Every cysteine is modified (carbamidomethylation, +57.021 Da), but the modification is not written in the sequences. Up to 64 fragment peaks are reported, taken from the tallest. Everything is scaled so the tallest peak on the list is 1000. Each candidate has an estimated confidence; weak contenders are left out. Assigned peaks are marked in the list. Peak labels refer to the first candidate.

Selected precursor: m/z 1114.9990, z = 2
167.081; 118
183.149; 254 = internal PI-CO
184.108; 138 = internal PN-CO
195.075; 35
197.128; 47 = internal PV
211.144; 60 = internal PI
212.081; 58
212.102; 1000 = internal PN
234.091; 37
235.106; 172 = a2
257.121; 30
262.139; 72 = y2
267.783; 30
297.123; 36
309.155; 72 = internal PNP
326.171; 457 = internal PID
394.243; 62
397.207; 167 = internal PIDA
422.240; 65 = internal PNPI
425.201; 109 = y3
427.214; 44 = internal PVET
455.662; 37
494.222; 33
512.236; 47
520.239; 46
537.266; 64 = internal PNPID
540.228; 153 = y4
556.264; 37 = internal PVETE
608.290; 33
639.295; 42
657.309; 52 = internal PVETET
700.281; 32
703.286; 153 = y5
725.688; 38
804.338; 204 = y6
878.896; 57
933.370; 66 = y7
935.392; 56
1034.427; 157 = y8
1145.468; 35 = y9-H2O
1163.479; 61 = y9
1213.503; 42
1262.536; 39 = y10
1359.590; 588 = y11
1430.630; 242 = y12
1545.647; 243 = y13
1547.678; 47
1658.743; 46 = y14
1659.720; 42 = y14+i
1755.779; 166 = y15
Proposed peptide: DFPNPIDAPVETETYDYDK 99%
Calculated monoisotopic mass: 2227.9797 Da | Precursor error: +1.7 ppm | Matched intensity: 85% | Cleavages seen: 14 of 18 | Precursor neutral mass: 2227.983 Da | Residues the ladder does not order: D1-N4, D18-K19

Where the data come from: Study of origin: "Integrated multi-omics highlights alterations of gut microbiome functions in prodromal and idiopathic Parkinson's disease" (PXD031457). Multi-omics study (metagenomics, metatranscriptomics, metabolomics and metaproteomics) of fecal microbiomes from people with Parkinson's disease, people with idiopathic REM sleep behaviour disorder (a prodrome of Parkinson's disease) and healthy controls. These runs are label-free metaproteomics of stool samples, aimed at functional differences of the gut microbiome between the groups. Sample details: organism: human gut metagenome; material: feces. Peptides were produced with trypsin as the protease. The experiment used Q Exactive HF as its mass spectrometer.